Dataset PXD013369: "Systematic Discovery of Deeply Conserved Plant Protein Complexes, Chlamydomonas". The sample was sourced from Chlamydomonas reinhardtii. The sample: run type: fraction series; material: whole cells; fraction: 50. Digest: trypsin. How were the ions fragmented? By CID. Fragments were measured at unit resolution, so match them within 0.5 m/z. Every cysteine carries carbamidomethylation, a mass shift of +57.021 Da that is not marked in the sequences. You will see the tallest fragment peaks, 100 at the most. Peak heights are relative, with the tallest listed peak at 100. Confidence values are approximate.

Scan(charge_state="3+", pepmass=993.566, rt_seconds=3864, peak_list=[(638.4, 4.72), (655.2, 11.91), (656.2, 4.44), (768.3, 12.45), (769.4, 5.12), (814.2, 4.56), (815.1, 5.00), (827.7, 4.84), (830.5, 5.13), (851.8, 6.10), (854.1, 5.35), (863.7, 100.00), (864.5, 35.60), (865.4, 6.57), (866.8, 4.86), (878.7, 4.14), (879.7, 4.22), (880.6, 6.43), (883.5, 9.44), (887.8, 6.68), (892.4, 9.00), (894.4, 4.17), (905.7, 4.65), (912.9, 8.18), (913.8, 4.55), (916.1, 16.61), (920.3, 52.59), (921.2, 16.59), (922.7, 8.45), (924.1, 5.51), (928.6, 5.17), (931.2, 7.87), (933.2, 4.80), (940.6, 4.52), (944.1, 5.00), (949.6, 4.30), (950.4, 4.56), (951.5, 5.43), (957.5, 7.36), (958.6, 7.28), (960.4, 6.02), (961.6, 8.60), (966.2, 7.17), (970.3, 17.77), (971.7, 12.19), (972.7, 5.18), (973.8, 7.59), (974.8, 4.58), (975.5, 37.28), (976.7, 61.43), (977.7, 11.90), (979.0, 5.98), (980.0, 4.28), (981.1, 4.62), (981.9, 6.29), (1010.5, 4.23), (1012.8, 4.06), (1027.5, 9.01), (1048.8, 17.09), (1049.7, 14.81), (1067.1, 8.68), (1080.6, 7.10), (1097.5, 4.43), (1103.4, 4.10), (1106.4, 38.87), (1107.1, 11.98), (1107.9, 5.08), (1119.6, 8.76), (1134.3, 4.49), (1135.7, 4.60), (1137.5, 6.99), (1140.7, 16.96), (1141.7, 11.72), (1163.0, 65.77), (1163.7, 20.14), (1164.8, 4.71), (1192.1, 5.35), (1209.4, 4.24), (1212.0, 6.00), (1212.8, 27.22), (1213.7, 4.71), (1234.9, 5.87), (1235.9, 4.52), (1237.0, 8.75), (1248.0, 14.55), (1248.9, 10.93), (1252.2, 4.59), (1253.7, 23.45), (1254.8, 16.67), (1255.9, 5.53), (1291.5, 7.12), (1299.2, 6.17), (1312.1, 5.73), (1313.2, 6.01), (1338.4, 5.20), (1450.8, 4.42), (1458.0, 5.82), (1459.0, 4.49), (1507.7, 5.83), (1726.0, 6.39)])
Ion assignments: y8 = 951.5, y10 = 1135.7, y15^2 = 815.1, y16 = 1726.0, y16^2 = 863.7, y17^2 = 920.3, y18^2 = 976.7, y20^2 = 1048.8, y21^2 = 1106.4, y22^2 = 1163.0, y24^2 = 1248.0, y26^3 = 912.9, b6 = 655.2, b7 = 768.3, b8 = 883.5, b10 = 1027.5, b11 = 1140.7, b12 = 1253.7, b18^2 = 922.7, b10-NH3 = 1010.5, b9 or b19-H2O^2 = 970.3, b6 iso1 = 656.2, b7 iso1 = 769.4, b11 iso1 = 1141.7, b12 iso1 = 1254.8
Best hit: DQIQAVIDSGLIPPLIGLLATAEFDIKK
Conf.: high, 99%
Monoisotopic mass: 2977.6740 Da; Matched intensity: 48%; Bond coverage: 11 of 27; Protein's organism: Chlamydomonas reinhardtii; Precursor neutral mass: 2977.676 Da